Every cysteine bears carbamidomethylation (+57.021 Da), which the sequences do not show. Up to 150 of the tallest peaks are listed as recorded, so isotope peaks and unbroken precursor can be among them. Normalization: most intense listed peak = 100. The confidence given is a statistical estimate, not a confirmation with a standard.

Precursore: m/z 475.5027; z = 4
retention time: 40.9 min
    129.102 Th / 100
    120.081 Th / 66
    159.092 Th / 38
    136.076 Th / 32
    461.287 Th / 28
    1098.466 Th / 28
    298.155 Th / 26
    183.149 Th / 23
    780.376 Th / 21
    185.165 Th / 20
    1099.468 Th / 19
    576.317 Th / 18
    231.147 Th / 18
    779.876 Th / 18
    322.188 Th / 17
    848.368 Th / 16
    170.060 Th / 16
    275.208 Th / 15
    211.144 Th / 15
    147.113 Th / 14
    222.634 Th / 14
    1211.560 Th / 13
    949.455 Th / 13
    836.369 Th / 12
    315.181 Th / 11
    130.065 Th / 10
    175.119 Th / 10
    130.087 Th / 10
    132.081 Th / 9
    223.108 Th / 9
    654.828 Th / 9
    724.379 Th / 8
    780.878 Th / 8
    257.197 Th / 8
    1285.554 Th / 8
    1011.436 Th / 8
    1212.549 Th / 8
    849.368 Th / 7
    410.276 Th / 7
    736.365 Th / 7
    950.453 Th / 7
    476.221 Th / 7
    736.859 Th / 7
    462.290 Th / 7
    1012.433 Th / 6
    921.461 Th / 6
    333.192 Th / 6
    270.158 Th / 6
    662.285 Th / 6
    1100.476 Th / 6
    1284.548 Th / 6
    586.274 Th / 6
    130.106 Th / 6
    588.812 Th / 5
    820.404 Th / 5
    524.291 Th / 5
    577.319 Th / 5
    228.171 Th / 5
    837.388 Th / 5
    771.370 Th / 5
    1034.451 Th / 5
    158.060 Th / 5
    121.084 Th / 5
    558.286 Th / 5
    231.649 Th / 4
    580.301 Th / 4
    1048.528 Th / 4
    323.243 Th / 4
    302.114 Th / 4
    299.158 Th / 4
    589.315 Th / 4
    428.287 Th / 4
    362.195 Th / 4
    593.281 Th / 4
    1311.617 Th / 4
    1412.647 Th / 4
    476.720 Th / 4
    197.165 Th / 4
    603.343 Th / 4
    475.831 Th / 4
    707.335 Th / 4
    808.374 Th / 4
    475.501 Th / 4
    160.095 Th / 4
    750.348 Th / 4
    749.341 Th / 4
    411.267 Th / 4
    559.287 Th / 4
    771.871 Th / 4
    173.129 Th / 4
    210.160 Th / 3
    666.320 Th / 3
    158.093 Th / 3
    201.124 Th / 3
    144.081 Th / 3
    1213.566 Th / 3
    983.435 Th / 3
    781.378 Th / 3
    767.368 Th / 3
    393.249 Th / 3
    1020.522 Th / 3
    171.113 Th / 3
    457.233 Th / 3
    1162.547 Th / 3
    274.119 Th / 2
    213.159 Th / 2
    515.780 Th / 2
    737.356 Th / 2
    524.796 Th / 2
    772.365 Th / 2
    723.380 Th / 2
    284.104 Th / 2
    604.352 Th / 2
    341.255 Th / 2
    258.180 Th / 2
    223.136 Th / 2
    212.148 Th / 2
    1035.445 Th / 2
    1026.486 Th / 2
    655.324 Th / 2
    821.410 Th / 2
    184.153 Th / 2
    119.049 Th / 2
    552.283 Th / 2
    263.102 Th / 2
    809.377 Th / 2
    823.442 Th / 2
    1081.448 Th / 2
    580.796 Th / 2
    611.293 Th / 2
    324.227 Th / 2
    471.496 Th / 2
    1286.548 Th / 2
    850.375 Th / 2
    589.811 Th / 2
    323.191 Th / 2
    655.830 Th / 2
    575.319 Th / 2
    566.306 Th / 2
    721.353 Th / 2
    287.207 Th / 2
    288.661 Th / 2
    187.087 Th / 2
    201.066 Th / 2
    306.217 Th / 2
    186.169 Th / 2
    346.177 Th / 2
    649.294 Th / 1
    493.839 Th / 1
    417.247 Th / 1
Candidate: KVISYWRNEFDWKK
Match probability: 0.99
Not ruled out: -
Mods: none
Theoretical neutral mass: 1897.9839 Da
Precursor error: -1.2 ppm
Explained intensity: 56%
From protein: Epoxide hydrolase 1 (EPHX1, P07099)
Residues: 92-105
Protein's organism: Homo sapiens
Annotation: 147.113 -> y1+ | 275.208 -> y2+ | 461.287 -> y3+ | 231.147 -> y3++ | 576.317 -> y4+ | 288.661 -> y4++ | 723.380 -> y5+ | 362.195 -> y5++ | 654.828 -> y9++ | 736.365 -> y10++ | 779.876 -> y11++ | 228.171 -> b2+ | 341.255 -> b3+ | 428.287 -> b4+ | 524.291 -> b8++ | 588.812 -> b9++ | 129.102 -> y1-H2O+ | 130.087 -> y1-NH3+ | 257.197 -> y2-H2O+ | 258.180 -> y2-NH3+ | 222.634 -> y3-NH3++ | 771.370 -> y11-NH3++ | 210.160 -> b2-H2O+ | 211.144 -> b2-NH3+ | 323.243 -> b3-H2O+ | 324.227 -> b3-NH3+ | 410.276 -> b4-H2O+ | 515.780 -> b8-NH3++ | 580.301 -> b9-NH3++ | 475.501 -> parent++++ | 173.129 -> int IS-CO | 185.165 -> int VI-CO | 201.124 -> int IS | 213.159 -> int VI | 263.102 -> int FD | 274.119 -> int DW-CO | 302.114 -> int DW | 315.181 -> int WK | 457.233 -> int WRN | 586.274 -> int WRNE | 593.281 -> int SYWR | 120.081 -> immonium F | 136.076 -> immonium Y | 159.092 -> immonium W | 121.084 -> immonium F M+1 | 130.106 -> y1-H2O+ M+1 | 160.095 -> immonium W M+1 | 186.169 -> int VI-CO M+1 | 212.148 -> b2-NH3+ M+1 | 223.136 -> y3-NH3++ M+1 | 231.649 -> y3++ M+1 | 462.290 -> y3+ M+1 | 524.796 -> b8++ M+1 | 577.319 -> y4+ M+1 | 589.315 -> b9++ M+1 | 589.811 -> b9++ M+2 | 655.324 -> y9++ M+1 | 655.830 -> y9++ M+2 | 771.871 -> y11-NH3++ M+1 | 780.376 -> y11++ M+1 | 780.878 -> y11++ M+2 | 781.378 -> y11++ M+3

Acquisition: The sample is from Homo sapiens. The protease here was trypsin. Dissociation method: HCD.